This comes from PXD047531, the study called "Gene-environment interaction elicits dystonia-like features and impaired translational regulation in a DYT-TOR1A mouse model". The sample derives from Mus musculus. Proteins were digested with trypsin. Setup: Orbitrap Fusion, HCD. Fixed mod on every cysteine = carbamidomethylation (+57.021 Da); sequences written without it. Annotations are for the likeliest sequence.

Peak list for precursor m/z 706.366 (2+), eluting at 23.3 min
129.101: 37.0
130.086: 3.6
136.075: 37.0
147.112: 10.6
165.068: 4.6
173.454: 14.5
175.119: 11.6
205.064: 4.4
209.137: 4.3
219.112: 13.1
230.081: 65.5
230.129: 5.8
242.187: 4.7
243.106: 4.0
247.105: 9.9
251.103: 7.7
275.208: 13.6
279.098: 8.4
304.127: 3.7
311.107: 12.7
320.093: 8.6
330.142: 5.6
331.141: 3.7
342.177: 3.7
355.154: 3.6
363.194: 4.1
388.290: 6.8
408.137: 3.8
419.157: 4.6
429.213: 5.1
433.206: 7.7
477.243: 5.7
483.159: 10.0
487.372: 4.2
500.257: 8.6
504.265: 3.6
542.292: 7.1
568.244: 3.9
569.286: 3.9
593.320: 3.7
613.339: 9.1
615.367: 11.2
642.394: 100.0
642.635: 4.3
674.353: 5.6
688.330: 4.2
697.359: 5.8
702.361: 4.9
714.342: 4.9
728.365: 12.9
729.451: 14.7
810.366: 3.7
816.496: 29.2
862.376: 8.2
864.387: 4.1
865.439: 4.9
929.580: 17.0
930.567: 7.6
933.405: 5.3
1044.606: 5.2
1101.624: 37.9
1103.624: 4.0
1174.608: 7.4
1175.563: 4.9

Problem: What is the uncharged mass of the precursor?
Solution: 1410.717 Da, where the mass equals 2 times (m/z − 1.00728).

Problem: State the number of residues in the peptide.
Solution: Length: 13 residues.

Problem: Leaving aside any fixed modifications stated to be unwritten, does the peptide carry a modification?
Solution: Yes, the peptide bears oxidation on M2.

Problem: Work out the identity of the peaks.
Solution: 129.101 y1-H2O | 130.086 y1-NH3 | 136.075 Imm-Y | 147.112 y1 | 275.208 y2 | 304.127 b3-CH4SO | 311.107 b2 | 320.093 internal M[Oxidation]GD | 330.142 internal SGGQ | 342.177 internal GGQV | 388.290 y3 | 419.157 b4-CH4SO | 483.159 b4 | 697.359 p-H2O^2 | 729.451 y7 | 816.496 y8 | 929.580 y9 | 1044.606 y10 | 1101.624 y11

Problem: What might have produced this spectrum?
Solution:
  YM[Oxidation]GDLSGGQVLKK	very strong, 99%

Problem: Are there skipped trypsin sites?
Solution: Missed cleavages: 1; C-terminal to K12.

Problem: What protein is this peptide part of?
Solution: Heme oxygenase 2 (Hmox2, O70252), residues 156 to 168.

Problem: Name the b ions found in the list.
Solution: b2 and b4.